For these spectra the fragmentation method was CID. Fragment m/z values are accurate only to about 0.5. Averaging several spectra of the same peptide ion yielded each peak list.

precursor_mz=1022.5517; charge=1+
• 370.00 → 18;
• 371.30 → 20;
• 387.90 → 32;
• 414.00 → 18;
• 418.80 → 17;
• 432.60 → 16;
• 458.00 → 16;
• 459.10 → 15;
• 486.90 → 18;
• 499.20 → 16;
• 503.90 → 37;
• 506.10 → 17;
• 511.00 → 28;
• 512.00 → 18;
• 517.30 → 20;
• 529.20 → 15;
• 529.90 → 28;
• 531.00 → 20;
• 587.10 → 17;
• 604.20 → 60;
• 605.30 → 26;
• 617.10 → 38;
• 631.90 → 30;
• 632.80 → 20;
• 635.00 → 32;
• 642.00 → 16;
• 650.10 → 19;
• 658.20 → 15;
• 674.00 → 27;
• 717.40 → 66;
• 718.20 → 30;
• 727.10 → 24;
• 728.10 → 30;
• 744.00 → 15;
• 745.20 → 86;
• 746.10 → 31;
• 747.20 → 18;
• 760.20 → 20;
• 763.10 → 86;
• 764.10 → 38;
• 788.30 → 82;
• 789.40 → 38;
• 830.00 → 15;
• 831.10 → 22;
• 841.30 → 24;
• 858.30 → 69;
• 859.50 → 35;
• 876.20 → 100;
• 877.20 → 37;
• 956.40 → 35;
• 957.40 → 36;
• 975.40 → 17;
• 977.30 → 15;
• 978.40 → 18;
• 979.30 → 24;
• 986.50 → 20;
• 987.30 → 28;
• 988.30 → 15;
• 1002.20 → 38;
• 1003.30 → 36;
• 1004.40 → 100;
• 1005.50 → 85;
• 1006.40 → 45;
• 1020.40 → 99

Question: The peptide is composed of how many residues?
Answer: Peptide length = 9 residues.

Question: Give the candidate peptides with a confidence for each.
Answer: {"AYALSEQLK": "99%"}

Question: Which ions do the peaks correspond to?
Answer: y3-18 at 370.00, y3 at 387.90, b5 at 506.10, y5 at 604.20, y5 13C at 605.30, b6-18 at 617.10, b6 at 635.00, y6 at 717.40, b7-18 at 745.20, b7-18 13C at 746.10, b7 at 763.10, b7 13C at 764.10, y7 at 788.30, y7 13C at 789.40, b8-18 at 858.30, b8 at 876.20, b8 13C at 877.20, precursor-18 at 1004.40

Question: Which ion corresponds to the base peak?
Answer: The m/z 1004.40 peak is precursor-18, meaning the whole peptide after loss of water.

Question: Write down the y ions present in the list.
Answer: y3, y5, y6 and y7.